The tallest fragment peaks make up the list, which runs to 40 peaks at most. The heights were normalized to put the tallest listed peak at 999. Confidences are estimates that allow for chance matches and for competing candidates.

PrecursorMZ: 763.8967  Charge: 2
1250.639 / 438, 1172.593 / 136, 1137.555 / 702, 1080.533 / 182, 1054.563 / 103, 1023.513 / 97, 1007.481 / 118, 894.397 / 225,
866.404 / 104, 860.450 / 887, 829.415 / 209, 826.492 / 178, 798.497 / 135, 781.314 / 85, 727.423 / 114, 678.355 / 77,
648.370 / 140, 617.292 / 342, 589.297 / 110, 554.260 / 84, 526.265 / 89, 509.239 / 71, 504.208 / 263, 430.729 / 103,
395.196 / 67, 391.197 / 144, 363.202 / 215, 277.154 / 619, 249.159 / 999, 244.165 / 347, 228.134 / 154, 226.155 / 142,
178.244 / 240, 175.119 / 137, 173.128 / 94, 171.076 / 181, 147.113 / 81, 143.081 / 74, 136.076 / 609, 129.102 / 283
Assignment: LYLGGYPDYGAIPK
Confidence in the match: 99%
Modifications: none; Chemical formula: C74H107N15O20; Error: -1.9 ppm; Intensity explained: 70%; Cleavages seen: 8 of 13; Measured neutral mass: 1525.779 Da; Specificity: one end was not made by the enzyme
Identified fragments: y1-H2O = 129.102, imm. Y = 136.076, y1 = 147.113, y2-H2O = 226.155, LGG internal = 228.134, y2 = 244.165, a2 = 249.159, b2 = 277.154, YLGG internal = 391.197, y8²⁺ = 430.729, PDYGA internal = 504.208, PDYGAI internal = 617.292, y6 = 648.370, y8 = 860.450, y9 = 1023.513, y10 = 1080.533, y11 = 1137.555, y12 = 1250.639

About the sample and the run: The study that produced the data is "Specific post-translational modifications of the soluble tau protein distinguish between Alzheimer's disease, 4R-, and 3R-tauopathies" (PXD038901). organism=Homo sapiens. Proteins were cut into peptides with trypsin. The mass spectrometer used was Orbitrap Fusion Lumos, with HCD as the fragmentation method.